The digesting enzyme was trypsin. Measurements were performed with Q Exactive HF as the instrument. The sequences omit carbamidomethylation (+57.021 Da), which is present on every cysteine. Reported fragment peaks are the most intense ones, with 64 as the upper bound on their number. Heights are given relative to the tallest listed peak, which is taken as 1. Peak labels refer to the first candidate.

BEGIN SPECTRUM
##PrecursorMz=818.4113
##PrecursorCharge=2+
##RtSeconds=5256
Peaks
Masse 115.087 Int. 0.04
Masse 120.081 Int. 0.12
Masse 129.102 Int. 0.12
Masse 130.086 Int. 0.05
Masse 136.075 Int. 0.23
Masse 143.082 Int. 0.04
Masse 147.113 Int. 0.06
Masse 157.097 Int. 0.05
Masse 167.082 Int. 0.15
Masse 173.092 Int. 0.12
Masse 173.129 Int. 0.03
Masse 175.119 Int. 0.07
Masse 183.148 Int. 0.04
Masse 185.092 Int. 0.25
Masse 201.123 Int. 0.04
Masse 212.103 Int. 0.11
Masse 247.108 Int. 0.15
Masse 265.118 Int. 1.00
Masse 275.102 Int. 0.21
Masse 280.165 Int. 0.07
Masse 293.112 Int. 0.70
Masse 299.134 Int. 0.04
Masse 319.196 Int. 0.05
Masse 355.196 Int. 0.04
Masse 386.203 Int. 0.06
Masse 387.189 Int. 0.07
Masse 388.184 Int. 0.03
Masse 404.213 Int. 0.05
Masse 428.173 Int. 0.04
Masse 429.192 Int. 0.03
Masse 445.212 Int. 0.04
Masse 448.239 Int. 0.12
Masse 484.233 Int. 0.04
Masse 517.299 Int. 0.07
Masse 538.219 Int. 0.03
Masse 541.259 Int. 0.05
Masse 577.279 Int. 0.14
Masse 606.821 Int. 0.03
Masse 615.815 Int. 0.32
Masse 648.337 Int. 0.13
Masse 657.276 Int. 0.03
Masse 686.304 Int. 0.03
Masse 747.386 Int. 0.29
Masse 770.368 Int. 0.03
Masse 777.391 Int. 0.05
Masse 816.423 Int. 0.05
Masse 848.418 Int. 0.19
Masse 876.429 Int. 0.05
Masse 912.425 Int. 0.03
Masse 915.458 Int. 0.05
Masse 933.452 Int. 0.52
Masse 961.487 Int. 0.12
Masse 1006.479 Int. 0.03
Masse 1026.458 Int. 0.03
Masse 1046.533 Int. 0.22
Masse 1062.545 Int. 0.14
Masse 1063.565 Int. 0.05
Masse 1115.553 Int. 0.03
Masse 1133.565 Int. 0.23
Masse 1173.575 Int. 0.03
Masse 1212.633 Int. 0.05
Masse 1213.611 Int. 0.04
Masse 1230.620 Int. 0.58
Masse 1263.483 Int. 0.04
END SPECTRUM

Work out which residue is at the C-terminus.
Lysine, K.

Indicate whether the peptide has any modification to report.
No.

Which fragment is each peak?
y1 +K: 147.113
y3 +AT: 319.196
y4 +E: 448.239
y5 +E: 577.279
y7 +GI: 747.386
y8 +E: 876.429
y9 +G: 933.452
y10 +I: 1046.533
y11 +S: 1133.565
y12 +P: 1230.620
y12(2+): 615.815
b2 +EY: 293.112
y1-H2O: 129.102
y1-NH3: 130.086
y11-H2O: 1115.553
b2-H2O: 275.102
b3-H2O: 388.184
a2: 265.118
internal PS-CO: 157.097
internal PS-H2O: 167.082
internal AT: 173.092
internal SI-CO: 173.129
internal PS: 185.092
internal SI: 201.123
internal PSIG: 355.196
internal SIGE: 387.189
internal PSIGEG: 541.259
immonium Y: 136.075

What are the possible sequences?
#1 EYIPSIGEGIEEATK | 99%